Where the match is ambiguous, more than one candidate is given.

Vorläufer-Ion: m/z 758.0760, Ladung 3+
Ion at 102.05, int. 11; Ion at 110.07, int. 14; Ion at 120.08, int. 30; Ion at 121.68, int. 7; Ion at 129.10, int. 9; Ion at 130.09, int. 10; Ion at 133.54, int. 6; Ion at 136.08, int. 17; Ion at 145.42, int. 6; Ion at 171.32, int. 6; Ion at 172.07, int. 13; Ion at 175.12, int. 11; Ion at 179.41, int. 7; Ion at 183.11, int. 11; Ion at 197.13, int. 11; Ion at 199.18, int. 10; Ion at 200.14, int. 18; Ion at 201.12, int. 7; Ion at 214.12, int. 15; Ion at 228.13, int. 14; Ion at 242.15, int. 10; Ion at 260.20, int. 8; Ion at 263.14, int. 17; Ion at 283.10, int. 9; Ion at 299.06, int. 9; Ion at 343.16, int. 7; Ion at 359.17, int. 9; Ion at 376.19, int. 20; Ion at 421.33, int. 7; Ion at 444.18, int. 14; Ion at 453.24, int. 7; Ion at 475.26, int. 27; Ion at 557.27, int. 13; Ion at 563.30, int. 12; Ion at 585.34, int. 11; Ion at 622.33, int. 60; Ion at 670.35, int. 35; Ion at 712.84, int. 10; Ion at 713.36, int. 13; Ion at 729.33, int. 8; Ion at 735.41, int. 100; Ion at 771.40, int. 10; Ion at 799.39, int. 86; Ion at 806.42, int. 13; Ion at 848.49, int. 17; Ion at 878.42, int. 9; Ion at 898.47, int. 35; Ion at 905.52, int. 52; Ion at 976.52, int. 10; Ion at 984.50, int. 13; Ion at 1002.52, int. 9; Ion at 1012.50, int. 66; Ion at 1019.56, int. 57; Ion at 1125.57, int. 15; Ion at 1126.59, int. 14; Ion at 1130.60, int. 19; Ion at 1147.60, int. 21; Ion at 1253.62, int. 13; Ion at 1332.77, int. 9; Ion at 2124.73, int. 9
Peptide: DRGDLLEVNLQNGILFVNSR
Estimated probability: 0.99
Also possible: none
Mods: none
Elemental formula: C98H162N30O32
Calculated mass: 2271.1971 Da
Precursor error: +4.0 ppm
Share of listed intensity explained: 72%
Precursor neutral mass: 2271.206 Da
Residues whose order the peaks leave open: D1-D4, N18-S19
Identified fragments: 175.12 [y1] | 376.19 [y3] | 475.26 [y4] | 622.33 [y5] | 735.41 [y6] | 848.49 [y7] | 905.52 [y8] | 1019.56 [y9] | 1147.60 [y10] | 444.18 [b4] | 557.27 [b5] | 670.35 [b6] | 799.39 [b7] | 898.47 [b8] | 1012.50 [b9] | 1125.57 [b10] | 563.30 [b10²⁺] | 1253.62 [b11] | 359.17 [y3-NH3] | 1130.60 [y10-NH3] | 771.40 [a7] | 172.07 [NG internal] | 200.14 [NL-CO internal] | 214.12 [VN internal] | 228.13 [NL internal] | 242.15 [LQ internal] | 343.16 [EVN internal] | 102.05 [immonium E] | 120.08 [immonium F]

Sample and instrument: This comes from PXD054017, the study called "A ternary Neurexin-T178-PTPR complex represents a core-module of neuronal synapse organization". The study's record names Mus musculus and Rattus norvegicus. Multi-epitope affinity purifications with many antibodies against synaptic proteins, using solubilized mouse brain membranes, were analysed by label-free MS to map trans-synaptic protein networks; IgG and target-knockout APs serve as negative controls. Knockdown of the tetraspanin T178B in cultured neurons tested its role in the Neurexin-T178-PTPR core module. The proteins had been digested by trypsin.